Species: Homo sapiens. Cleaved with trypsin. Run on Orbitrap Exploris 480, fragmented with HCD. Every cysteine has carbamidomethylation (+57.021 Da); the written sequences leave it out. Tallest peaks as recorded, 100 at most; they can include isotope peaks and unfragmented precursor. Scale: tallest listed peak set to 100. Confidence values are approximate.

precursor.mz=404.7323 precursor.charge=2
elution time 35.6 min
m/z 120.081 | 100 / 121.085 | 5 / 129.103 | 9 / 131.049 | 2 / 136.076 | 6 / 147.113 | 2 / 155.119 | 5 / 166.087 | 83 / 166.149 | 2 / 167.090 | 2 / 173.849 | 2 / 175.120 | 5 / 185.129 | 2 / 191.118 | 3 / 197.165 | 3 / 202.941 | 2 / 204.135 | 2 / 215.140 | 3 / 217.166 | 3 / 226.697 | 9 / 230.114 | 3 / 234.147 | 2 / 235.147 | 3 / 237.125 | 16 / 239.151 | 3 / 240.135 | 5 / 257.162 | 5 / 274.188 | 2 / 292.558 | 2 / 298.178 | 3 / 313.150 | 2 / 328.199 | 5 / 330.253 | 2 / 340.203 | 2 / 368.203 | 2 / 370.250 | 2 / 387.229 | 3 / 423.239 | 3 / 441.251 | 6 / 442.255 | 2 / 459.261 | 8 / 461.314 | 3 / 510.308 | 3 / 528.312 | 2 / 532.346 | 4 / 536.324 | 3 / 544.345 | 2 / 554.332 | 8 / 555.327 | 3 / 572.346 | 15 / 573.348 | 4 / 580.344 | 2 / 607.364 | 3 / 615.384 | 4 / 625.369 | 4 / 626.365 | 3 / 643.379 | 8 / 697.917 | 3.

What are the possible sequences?
KQTTLAF (probable, 95%)

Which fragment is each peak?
[(120.081, "Imm-F"), (121.085, "Imm-F M+1"), (166.087, "y1"), (167.090, "y1 M+1"), (185.129, "int LA"), (215.140, "int TL"), (230.114, "int QT"), (237.125, "y2"), (239.151, "b2-H2O"), (240.135, "b2-NH3"), (257.162, "b2"), (340.203, "b3-H2O"), (387.229, "int TTLA"), (441.251, "b4-H2O"), (442.255, "b4-H2O M+1"), (459.261, "b4"), (544.345, "a5"), (554.332, "b5-H2O"), (572.346, "b5"), (573.348, "b5 M+1"), (615.384, "a6"), (625.369, "b6-H2O"), (643.379, "b6")]

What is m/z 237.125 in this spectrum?
The ion y2 accounts for m/z 237.125: the last 2 residues (AF), charge 1+.

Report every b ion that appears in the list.
b2, b4, b5 and b6.

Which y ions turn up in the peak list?
y1 and y2.